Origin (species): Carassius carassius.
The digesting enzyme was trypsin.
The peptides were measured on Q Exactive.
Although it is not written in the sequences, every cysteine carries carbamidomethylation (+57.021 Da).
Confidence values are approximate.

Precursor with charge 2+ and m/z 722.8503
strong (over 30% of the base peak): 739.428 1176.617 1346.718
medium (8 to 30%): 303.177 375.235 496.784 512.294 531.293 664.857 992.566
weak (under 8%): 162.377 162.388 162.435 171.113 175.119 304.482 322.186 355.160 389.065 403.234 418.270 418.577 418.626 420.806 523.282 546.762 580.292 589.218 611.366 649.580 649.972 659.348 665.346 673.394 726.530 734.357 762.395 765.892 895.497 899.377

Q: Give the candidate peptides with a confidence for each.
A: GLDS[+79.9663]PGVQVHSLR
Match probability: 99%

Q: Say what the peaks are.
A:
171.113,b2
175.119,y1
355.160,b4-H3PO4
375.235,y3
496.784,y9(2+)
512.294,y4
531.293,y10-H3PO4(2+)
580.292,y10(2+)
611.366,y5
739.428,y6
895.497,y8
992.566,y9
1176.617,y11-H3PO4

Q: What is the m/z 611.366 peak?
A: Ion: y5. m/z: 611.366. Corresponds to the last 5 residues (VHSLR), charge 1+.

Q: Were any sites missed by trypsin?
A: No missed cleavages.

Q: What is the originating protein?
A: non-specific serine/threonine protein kinase (LOC113111054, A0A6P6QCL6, Carassius auratus), residues 416 to 428 (not unique: other genes encoding it, 1).